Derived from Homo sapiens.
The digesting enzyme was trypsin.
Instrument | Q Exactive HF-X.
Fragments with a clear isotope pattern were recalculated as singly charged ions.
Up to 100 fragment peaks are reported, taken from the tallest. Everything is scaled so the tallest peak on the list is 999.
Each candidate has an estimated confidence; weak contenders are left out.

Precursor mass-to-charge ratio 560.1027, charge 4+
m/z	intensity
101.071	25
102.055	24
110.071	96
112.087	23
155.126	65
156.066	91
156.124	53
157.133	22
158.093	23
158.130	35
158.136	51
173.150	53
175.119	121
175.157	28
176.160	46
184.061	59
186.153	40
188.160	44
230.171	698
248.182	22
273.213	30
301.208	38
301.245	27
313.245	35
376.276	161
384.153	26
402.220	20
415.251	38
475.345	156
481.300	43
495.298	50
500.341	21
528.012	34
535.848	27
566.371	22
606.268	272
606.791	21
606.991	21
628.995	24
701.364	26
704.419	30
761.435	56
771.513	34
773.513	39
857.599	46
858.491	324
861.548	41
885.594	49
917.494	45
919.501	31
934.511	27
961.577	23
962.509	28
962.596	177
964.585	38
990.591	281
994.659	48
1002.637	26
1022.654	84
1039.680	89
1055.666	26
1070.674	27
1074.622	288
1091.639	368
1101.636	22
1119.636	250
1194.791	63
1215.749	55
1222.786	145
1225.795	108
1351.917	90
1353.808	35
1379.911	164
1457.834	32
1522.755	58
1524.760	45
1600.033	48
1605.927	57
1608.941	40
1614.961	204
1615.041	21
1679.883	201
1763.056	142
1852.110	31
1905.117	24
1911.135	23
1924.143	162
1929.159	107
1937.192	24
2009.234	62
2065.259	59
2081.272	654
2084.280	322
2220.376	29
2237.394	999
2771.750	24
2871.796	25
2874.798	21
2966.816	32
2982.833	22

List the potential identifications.
[TMT6plex]-ANIK[TMT6plex]HK[TMT6plex]PGGGDVK[TMT6plex]
Reliability: confident

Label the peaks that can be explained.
{"Imm-H": 110.071, "cleaved tag": 230.171, "a1": 273.213, "b1": 301.208, "y1": 376.276, "b2": 415.251, "y2": 475.345, "a3": 500.341, "y5": 704.419, "y6": 761.435, "a4": 857.599, "y7": 858.491, "b4": 885.594, "a5": 994.659, "b5": 1022.654, "y8": 1215.749, "a6": 1351.917, "b6": 1379.911, "b11": 1763.056, "y12": 1937.192, "parent": 2237.394}

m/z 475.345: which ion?
m/z 475.345, ion y2, the last 2 residues (VK), charge 1+.